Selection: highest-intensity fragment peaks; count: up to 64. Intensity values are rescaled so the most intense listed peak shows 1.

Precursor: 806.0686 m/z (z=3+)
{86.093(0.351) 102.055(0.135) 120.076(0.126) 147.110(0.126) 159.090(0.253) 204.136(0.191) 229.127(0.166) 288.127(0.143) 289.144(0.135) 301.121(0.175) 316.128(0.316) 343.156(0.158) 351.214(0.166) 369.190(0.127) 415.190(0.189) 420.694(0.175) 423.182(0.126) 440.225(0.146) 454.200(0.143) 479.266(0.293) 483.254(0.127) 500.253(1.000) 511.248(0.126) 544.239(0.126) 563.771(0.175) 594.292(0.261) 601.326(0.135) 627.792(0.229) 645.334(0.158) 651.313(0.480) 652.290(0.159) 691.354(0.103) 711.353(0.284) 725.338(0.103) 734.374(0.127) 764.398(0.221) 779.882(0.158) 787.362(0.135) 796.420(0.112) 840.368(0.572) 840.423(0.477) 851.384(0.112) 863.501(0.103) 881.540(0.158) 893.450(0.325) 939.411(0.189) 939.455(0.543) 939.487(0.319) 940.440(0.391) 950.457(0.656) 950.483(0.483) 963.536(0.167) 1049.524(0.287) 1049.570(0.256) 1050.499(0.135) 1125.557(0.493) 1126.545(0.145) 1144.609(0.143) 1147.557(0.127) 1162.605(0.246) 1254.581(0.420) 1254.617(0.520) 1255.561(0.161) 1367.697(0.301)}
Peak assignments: 204.136 -> y2 | 479.266 -> y5 | 594.292 -> y6 | 651.313 -> y7 | 764.398 -> y8 | 893.450 -> y9 | 950.457 -> y10 | 1049.524 -> y11 | 1162.605 -> y12 | 500.253 -> b4 | 711.353 -> b6 | 840.368 -> b7 | 420.694 -> b7^2+ | 939.455 -> b8 | 1254.581 -> b10 | 627.792 -> b10^2+ | 1144.609 -> y12-18 | 1126.545 -> b21-18^2+ | 316.128 -> internal WE | 544.239 -> internal EVWE | 86.093 -> imm(L/I) | 102.055 -> imm(E) | 159.090 -> imm(W)
Candidate: RDLDPNEVWEIVGELGDGAFGK, confident, 99%
Modified residues: none
Molecular formula: C107H162N28O36
Calculated monoisotopic mass: 2415.1707 Da
Share of listed intensity explained: 49%
Bonds covered: 13 of 21
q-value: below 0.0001
Order not fixed by the main ion series: R1-D4, P5-N6, W9-E10, G18-F20, G21-K22

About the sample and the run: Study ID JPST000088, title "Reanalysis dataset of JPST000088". Source species: Homo sapiens. Digestion: trypsin. The mass spectrometer used for acquisition was TripleTOF 5600.